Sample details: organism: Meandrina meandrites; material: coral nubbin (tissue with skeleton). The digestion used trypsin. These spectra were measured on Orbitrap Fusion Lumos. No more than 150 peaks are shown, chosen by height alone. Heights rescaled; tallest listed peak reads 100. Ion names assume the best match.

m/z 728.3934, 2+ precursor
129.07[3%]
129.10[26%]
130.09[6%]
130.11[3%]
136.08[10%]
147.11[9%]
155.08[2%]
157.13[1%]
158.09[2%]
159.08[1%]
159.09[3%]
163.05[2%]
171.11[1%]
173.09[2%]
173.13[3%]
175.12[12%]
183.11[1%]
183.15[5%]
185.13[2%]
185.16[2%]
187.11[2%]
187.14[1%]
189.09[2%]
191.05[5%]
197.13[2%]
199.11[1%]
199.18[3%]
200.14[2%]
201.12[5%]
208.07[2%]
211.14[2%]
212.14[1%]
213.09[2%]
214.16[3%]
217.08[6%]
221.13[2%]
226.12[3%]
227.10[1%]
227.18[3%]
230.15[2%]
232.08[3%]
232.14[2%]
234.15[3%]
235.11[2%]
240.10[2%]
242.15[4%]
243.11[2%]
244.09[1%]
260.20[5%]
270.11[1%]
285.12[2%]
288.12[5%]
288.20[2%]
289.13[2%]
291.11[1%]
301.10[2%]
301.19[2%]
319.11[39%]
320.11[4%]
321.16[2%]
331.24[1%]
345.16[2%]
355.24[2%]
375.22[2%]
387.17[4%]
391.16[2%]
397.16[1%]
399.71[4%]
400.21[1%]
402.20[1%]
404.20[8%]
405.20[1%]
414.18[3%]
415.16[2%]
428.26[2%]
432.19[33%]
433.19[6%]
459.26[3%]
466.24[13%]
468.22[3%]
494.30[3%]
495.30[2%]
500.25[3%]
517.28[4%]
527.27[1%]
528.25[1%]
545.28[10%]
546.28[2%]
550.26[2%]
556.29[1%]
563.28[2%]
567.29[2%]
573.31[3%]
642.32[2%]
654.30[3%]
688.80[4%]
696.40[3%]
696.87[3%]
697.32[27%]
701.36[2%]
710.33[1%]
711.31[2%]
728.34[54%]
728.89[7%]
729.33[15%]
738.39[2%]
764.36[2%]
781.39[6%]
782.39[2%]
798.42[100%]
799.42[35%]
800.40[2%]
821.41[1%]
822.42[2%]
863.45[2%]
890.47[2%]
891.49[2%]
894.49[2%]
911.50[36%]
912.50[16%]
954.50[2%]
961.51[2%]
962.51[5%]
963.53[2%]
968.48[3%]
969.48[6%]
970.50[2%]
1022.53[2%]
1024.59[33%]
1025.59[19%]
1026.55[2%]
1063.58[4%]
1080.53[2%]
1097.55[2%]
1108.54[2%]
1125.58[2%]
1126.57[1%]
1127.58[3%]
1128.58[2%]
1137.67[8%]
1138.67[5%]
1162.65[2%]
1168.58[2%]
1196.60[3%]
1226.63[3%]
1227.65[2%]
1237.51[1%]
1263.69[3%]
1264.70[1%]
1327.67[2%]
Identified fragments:
y1	175.12
y2	232.14
y5	573.31
y6	701.36
y7	798.42
y7 2+	399.71
y8	911.50
y9	1024.59
y10	1137.67
b2	191.05
b3	319.11
b4	432.19
b5	545.28
b10	1125.58
y1-NH3	158.09
y5-NH3	556.29
y7-NH3	781.39
y8-NH3	894.49
b3-H2O	301.10
b4-H2O	414.18
b4-NH3	415.16
b5-H2O	527.27
b5-NH3	528.25
b7-NH3	738.39
b10-NH3	1108.54
a2	163.05
a3	291.11
a4	404.20
a5	517.28
internal IP-CO	183.15
internal LI-CO	199.18
internal IP	211.14
internal QL-CO	214.16
internal PQ	226.12
internal LI	227.18
internal CQ	232.08
internal QL	242.15
internal QN	243.11
internal CQL	345.16
internal QLI	355.24
internal PQNQ	468.22
internal PQNQV	567.29
b3 iso1	320.11
y7 2+ iso1	400.21
a4 iso1	405.20
b4 iso1	433.19
b5 iso1	546.28
y7-NH3 iso1	782.39
y7 iso1	799.42
y8 iso1	912.50
y9 iso1	1025.59
b10 iso1	1126.57
y10 iso1	1138.67
Proposed peptide: SCQLIIPQNQVGR
Conf.: 99%
Lower-ranked matches: none found
Modifications: none | Matched intensity: 56% | Bonds covered: 10 of 12 | Residues whose order the peaks leave open: S1-C2, N9-Q10